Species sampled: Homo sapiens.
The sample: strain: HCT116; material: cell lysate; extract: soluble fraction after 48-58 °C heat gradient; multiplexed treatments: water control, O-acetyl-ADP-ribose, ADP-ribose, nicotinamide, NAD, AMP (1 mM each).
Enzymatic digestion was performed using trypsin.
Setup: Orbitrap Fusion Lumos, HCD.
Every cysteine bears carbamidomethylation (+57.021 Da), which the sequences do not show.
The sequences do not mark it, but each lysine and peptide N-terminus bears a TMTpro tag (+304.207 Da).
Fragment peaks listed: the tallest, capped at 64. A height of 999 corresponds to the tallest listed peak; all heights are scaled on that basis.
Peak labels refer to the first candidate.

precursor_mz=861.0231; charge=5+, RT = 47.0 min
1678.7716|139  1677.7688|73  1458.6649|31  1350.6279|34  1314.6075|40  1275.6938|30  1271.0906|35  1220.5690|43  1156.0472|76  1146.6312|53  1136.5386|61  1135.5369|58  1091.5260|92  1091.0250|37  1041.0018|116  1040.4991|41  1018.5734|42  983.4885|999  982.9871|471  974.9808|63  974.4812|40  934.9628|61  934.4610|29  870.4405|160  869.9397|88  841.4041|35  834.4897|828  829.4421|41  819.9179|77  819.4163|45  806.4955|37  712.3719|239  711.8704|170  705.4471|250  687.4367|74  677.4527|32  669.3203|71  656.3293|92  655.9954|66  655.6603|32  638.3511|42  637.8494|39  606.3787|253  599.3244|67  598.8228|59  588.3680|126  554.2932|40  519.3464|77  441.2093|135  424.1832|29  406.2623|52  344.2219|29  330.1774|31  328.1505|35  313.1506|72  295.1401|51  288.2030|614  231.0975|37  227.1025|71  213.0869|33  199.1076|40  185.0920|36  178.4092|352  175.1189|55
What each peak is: 175.1189 = y1 | 185.0920 = internal PS | 199.1076 = internal EP-CO | 213.0869 = internal DP | 227.1025 = internal EP | 231.0975 = internal TE | 288.2030 = y2 | 295.1401 = internal PSQ-H2O | 313.1506 = internal PSQ | 328.1505 = internal PET | 406.2623 = b1 | 441.2093 = internal PSQQ | 519.3464 = b2 | 554.2932 = internal PSQQL | 588.3680 = b3-H2O | 598.8228 = y10(2+) | 599.3244 = y10(2+) isotope | 606.3787 = b3 | 655.6603 = y17(3+) | 655.9954 = y17(3+) isotope | 656.3293 = y17(3+) 2nd isotope | 669.3203 = internal PSQQLD | 677.4527 = a4 | 687.4367 = b4-H2O | 705.4471 = b4 | 711.8704 = y12(2+) | 712.3719 = y12(2+) isotope | 806.4955 = a5 | 819.4163 = y14(2+) | 819.9179 = y14(2+) isotope | 829.4421 = y7 | 834.4897 = b5 | 869.9397 = y15(2+) | 870.4405 = y15(2+) isotope | 934.4610 = y16(2+) | 934.9628 = y16(2+) isotope | 974.4812 = y17-NH3(2+) | 974.9808 = y17-NH3(2+) isotope | 982.9871 = y17(2+) | 983.4885 = y17(2+) isotope | 1018.5734 = b7 | 1040.4991 = y18(2+) | 1091.0250 = y19(2+) | 1091.5260 = y19(2+) isotope | 1146.6312 = b8
Interpretation: TLSVEPSQQLDTASTEETDPETSQPEPNRPSELDLR
Estimated confidence: very strong, 99%
Could also be: none close
PTMs: only the fixed ones; Elemental formula: C173[13C]7H291N47[15N]2O72; Calculated monoisotopic mass: 4300.0791 Da; Precursor error: +0.0 ppm; Intensity explained: 82%; Cleavages seen: 18 of 35; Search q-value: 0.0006; Protein match: Gem-associated protein 5 (GEMIN5, Q8TEQ6); Taxon: Homo sapiens; Neutral mass: 4300.079 Da